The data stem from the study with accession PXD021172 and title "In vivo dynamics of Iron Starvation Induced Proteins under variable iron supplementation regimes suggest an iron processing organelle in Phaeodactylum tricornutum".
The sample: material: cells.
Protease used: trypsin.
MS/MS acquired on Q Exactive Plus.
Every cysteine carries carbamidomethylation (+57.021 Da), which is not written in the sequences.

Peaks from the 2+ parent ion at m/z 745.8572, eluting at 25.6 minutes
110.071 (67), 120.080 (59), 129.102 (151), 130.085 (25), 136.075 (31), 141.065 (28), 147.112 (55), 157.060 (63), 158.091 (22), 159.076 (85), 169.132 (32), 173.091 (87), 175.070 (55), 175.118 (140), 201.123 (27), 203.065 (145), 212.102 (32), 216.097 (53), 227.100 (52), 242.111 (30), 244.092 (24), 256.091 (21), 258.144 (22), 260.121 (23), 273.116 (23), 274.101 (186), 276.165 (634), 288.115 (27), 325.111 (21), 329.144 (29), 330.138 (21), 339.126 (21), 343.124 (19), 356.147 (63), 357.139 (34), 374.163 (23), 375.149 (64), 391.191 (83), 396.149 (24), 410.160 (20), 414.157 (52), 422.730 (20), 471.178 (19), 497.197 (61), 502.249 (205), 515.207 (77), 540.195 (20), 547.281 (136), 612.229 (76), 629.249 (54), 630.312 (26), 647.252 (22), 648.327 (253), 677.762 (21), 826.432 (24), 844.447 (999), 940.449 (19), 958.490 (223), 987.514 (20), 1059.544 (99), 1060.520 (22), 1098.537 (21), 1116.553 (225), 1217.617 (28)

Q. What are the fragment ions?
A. [(141.065, "internal TG-H2O"), (158.091, "y1-NH3"), (159.076, "internal TG"), (173.091, "internal AT"), (175.070, "a2"), (175.118, "y1"), (201.123, "internal VT"), (203.065, "b2"), (212.102, "internal NP"), (216.097, "internal TN"), (242.111, "internal TGT-H2O"), (256.091, "b3-H2O"), (258.144, "internal VTG"), (260.121, "internal TGT"), (273.116, "internal GTN"), (274.101, "b3"), (276.165, "y2"), (288.115, "internal DAT"), (357.139, "b4-H2O"), (374.163, "y3-NH3"), (375.149, "b4"), (391.191, "y3"), (414.157, "b5-H2O"), (422.730, "y8^2"), (515.207, "b6-H2O"), (547.281, "y5"), (629.249, "b7-H2O"), (630.312, "y6-H2O"), (647.252, "b7"), (648.327, "y6"), (826.432, "y8-H2O"), (844.447, "y8"), (958.490, "y9"), (1059.544, "y10"), (1098.537, "y11-H2O"), (1116.553, "y11"), (1217.617, "y12")]

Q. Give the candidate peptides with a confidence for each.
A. SDATGTNPVTGVDTR
Conf.: 99%
Not ruled out: none

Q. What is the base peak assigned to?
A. What appears at m/z 844.447 is y8, namely the last 8 residues (PVTGVDTR), charge 1+.